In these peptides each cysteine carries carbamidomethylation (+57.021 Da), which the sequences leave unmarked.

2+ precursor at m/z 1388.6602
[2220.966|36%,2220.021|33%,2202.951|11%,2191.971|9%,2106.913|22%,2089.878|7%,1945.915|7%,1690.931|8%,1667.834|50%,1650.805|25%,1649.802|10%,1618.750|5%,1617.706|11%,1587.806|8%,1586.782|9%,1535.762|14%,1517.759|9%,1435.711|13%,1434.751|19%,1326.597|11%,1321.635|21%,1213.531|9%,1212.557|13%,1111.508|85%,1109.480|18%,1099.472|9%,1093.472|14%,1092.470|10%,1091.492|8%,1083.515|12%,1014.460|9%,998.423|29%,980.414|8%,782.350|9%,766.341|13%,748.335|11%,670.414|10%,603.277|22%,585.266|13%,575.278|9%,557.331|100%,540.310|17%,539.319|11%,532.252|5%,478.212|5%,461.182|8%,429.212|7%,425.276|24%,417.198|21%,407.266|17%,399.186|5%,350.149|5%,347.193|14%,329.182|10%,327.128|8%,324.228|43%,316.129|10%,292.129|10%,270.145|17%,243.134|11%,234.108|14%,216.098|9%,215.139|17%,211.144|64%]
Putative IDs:
* SSIEWYQNTPPAEHSYSELPLLTN	fairly confident, 90%
Modified residues: none
Theoretical neutral mass: 2775.3028 Da
Precursor mass error: +1.1 ppm
Cleavages seen: 8 of 23
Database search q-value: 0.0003
Measured neutral mass: 2775.306 Da
Cleavage: one end was not made by the enzyme
Order not fixed by the main ion series: S1-E4, Q7-T9, P10-E18, P20-L21, T23-N24
Labelled peaks: 211.144: internal LP; 215.139: internal LT; 216.098: y(2)-H2O; 234.108: y(2); 243.134: internal IE; 270.145: b(3)-H2O; 292.129: internal YQ; 316.129: internal EW; 324.228: internal LPL; 329.182: y(3)-H2O; 347.193: y(3); 350.149: internal WY; 399.186: b(4)-H2O; 417.198: b(4); 425.276: internal PLLT; 429.212: internal IEW; 478.212: internal WYQ; 532.252: internal PPAEH; 539.319: y(5)-H2O; 557.331: y(5); 585.266: b(5)-H2O; 603.277: b(5); 670.414: y(6); 748.335: b(6)-H2O; 766.341: b(6); 1092.470: b(9)-NH3; 1109.480: b(9); 1650.805: y(15)-NH3; 1667.834: y(15); 2089.878: b(18)-NH3; 2106.913: b(18); 2202.951: b(19)-NH3

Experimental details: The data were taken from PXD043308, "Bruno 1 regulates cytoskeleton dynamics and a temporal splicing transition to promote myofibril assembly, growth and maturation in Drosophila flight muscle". The sample derives from Drosophila melanogaster. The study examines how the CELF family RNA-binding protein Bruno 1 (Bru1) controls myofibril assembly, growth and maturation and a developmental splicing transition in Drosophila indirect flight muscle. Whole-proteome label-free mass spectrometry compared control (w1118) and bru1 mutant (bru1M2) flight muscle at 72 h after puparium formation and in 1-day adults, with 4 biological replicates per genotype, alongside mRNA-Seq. Recorded for this sample: material: flight muscle. The peptides come from proteins digested with trypsin. Spectra were acquired by HCD fragmentation; the instrument was Q Exactive HF.